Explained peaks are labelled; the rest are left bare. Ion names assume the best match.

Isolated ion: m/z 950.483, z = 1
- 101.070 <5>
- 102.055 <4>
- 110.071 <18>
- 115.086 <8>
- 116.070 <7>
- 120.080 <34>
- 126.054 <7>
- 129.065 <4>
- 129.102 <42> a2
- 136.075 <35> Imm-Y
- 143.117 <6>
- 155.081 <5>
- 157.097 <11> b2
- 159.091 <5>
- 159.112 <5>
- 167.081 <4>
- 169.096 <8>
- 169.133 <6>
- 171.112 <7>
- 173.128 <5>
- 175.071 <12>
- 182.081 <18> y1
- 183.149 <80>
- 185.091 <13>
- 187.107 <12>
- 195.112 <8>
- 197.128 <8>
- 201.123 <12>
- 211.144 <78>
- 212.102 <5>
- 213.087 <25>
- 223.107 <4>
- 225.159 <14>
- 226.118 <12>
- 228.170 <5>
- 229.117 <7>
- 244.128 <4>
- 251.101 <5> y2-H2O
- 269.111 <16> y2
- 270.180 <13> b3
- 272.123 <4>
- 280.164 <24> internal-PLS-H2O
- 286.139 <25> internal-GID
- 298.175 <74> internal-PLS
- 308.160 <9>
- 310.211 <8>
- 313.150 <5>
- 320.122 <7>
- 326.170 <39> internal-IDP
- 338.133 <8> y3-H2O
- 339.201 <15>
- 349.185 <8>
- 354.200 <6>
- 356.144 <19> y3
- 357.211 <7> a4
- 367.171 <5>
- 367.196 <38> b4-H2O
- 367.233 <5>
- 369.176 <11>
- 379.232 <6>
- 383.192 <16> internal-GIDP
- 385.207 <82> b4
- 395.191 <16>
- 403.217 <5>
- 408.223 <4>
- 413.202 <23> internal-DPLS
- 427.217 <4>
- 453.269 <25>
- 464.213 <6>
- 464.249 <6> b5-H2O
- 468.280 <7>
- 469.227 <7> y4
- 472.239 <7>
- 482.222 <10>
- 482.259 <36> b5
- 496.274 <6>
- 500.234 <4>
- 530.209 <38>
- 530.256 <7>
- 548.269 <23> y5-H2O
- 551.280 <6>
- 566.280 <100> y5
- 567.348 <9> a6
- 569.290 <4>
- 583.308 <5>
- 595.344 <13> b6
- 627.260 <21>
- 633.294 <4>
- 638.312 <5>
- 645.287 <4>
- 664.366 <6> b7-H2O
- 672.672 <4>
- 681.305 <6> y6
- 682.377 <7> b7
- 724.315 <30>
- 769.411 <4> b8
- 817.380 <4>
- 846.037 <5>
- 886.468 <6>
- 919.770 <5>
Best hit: VGIDPLSSY
Match probability: 0.99
Modifications: none
Formula: C43H67N9O15
Matched intensity: 48%
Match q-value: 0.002
Protein: TBC1 domain family member 5 (TBC1D5, Q92609)
Residues: 19-27

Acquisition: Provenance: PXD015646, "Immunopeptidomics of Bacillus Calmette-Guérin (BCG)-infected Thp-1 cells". The sample: organism: Homo sapiens infected with Mycobacterium bovis BCG; strain: THP-1; material: macrophage-like cells (PMA-differentiated); treatment: infection with BCG-GFP; extract: HLA class I-bound peptides (W6/32 immunoprecipitation); fraction: pooled even HPLC fractions. The peptides under study were measured in the absence of a protease digestion step. MS/MS acquired on Orbitrap Fusion Lumos.